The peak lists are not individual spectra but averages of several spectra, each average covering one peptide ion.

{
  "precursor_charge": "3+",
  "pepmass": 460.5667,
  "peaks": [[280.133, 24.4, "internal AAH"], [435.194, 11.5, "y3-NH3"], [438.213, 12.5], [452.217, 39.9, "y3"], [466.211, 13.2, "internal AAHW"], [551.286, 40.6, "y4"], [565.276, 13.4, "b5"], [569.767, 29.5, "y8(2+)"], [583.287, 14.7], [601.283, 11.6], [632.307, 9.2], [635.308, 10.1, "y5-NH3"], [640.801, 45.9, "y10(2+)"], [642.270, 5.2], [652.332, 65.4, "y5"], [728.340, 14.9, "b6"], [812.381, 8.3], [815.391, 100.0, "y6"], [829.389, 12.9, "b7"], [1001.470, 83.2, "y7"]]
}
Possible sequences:
  VAAHWYTVNYR (prob. 0.99)
Modified residues: none; Elemental formula: C65H90N18O16; Residues the ladder does not order: N9-R11

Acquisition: Taxonomy: Zea mays. Fragmentation type: CID.